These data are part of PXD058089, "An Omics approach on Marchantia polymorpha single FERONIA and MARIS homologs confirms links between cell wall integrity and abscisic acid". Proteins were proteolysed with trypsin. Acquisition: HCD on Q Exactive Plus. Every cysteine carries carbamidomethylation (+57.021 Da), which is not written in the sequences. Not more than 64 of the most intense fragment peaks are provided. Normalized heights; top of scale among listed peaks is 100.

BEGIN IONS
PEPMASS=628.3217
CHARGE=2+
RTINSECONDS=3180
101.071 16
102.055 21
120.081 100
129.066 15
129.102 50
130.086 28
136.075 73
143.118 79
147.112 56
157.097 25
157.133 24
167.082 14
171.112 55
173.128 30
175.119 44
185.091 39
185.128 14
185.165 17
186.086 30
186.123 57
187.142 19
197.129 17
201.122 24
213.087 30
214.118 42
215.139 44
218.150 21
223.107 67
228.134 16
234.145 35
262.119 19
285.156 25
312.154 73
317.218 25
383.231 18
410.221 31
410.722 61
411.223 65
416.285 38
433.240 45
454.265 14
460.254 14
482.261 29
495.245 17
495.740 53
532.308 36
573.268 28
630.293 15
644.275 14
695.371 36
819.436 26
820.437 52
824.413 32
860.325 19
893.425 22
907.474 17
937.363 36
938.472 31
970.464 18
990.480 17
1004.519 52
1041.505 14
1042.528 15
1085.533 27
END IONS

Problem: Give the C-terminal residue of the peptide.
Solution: K, that is, lysine.

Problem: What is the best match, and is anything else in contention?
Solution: AVFNEYVAQSK
Assignment confidence: 99%
Close rivals: nothing close

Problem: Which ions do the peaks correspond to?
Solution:
ion	m/z
imm. Q	101.071
imm. E	102.055
imm. F	120.081
y1-H2O	129.102
y1-NH3	130.086
imm. Y	136.075
a2	143.118
y1	147.112
b2	171.112
y2	234.145
y4	433.240
y5	532.308
y6	695.371
y7	824.413
y9	1085.533